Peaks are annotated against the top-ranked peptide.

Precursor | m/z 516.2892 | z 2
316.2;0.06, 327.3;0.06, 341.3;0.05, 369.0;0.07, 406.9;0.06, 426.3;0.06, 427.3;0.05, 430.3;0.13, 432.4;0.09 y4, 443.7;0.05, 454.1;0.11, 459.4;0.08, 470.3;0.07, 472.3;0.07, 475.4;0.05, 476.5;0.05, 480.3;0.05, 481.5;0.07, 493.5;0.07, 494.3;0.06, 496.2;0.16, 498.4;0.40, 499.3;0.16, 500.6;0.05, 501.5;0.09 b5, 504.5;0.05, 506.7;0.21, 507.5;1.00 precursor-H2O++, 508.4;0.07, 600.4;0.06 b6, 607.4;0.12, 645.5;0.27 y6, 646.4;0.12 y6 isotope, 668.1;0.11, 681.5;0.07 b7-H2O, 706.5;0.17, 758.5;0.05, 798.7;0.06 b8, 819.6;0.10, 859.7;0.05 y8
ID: GDTINVVVSK (prob. 0.99)
Modified residues: none
Chemical formula: C44H78N12O16
Bond coverage: 5 of 9

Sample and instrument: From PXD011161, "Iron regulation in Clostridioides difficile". Sample organism: Clostridioides difficile 050-P50-2011. Experimental condition: material: cells (cytoplasmic proteome); genotype: wild type; treatment: high iron; dose: 15 µM iron; time: exponential growth phase; medium: Clostridium difficile minimal medium (CDMM). The protease here was trypsin. These are CID spectra acquired on LTQ Orbitrap Elite. MS2 resolution: low (0.5 m/z tolerance).